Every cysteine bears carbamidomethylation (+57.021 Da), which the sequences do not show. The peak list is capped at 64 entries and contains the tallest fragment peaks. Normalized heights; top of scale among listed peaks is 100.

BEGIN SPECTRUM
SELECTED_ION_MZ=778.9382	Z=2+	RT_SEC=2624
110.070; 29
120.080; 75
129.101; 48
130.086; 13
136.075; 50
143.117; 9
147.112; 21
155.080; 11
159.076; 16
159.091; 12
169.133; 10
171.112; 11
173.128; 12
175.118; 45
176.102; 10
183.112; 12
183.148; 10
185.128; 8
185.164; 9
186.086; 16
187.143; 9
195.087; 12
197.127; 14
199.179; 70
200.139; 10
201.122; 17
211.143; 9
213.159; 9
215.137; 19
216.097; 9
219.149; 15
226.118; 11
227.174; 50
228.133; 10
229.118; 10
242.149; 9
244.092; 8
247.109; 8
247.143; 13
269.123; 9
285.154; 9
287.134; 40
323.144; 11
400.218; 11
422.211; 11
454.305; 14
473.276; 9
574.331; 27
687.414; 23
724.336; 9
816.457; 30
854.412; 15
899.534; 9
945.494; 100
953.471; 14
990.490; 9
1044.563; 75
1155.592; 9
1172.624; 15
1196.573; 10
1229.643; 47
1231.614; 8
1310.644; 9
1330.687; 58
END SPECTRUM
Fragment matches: [(175.118, "y1+ +R"), (473.276, "y4+ +NAI"), (574.331, "y5+ +T"), (687.414, "y6+ +L"), (816.457, "y7+ +E"), (945.494, "y8+ +E"), (1044.563, "y9+ +V"), (1172.624, "y10+ +Q"), (1229.643, "y11+ +G"), (1330.687, "y12+ +T"), (227.174, "b2+ +LL"), (400.218, "y7-NH3++"), (1155.592, "y10-NH3+"), (199.179, "a2+"), (159.076, "internal-TG"), (185.128, "internal-AI"), (186.086, "internal-GQ"), (187.143, "internal-LT-CO"), (197.127, "internal-LT-H2O"), (200.139, "internal-QV-CO"), (201.122, "internal-VE-CO"), (215.137, "internal-LT"), (216.097, "internal-TN"), (228.133, "internal-QV"), (229.118, "internal-VE"), (269.123, "internal-TGQ-H2O"), (285.154, "internal-GQV"), (287.134, "internal-TGQ")]
Proposed sequence: LLTGQVEELTNAIR
Chance of being right: 99%
Also possible: none
Elemental formula: C67H117N19O23; Theoretical neutral mass: 1555.8570 Da; Intensity explained: 58%; Cleavages seen: 10 of 13; Measured neutral mass: 1555.862 Da

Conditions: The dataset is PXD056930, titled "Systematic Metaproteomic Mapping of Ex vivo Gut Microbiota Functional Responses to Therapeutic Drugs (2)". Sample details: organism: human gut metagenome; material: feces (ex vivo cultured gut microbiota). Protease for the digest: trypsin. Fragmentation was carried out by HCD, with Orbitrap Exploris 480 as the instrument.